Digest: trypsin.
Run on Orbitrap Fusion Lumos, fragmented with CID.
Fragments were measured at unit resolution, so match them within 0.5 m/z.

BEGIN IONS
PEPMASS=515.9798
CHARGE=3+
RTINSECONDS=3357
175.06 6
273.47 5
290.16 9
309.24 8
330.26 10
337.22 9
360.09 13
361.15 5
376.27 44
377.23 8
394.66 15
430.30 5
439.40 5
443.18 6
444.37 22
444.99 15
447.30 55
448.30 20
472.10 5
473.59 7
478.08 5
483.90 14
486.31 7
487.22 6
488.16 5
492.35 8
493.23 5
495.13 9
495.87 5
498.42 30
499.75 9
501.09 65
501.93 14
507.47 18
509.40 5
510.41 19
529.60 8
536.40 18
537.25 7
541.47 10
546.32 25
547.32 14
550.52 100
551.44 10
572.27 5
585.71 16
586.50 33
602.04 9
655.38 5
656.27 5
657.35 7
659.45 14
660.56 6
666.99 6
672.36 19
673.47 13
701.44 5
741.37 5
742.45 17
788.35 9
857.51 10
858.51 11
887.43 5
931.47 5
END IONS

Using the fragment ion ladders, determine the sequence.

Precursor record: m/z 515.9798 | charge 3+ | neutral mass 1544.918 Da.

We read the y series from the C-terminus, starting from water plus a proton (19.018):
y1 376.27: +357.25 = K(+229.16)
y2 447.30: +71.03 = A
y3 546.32: +99.02 = V
y4 659.45: +113.13 = L/I
y5 788.35: +128.90 = E
From the final y ion to the whole peptide (MH+): 757.57 = a gap, not read here

b series, N-terminal residue first, counted from a proton (1.007):
b 701.44: +700.43 = a gap, not read here
b 887.43: +185.99 = possibly W, or A + D, or E + G, or S + V

Across the two ladders, b 701.44 to the complement of y 788.35: 57.14 = G

Together the steps give <700.43>GELVAK(tmt), with each open stretch written as its mass. Leu and Ile weigh the same, so both are written L.

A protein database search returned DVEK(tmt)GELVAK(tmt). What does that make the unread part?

DVEK(tmt) weighs 700.396, for the gap of 700.43.
Calculated mass 1544.918 Da; observed 1544.918 Da.

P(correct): 99%
Matched peaks:
m/z 330.26: y4++
m/z 376.27: y1
m/z 377.23: y1 isotope
m/z 394.66: y5++
m/z 430.30: y2-NH3
m/z 444.37: b6++
m/z 447.30: y2
m/z 448.30: y2 isotope
m/z 501.09: b7++
m/z 541.47: b8-H2O++
m/z 546.32: y3
m/z 550.52: b8++
m/z 585.71: b9++
m/z 602.04: y7++
m/z 659.45: y4
m/z 660.56: y4 isotope
m/z 701.44: b4
m/z 741.37: b5-NH3
m/z 788.35: y5
m/z 887.43: b6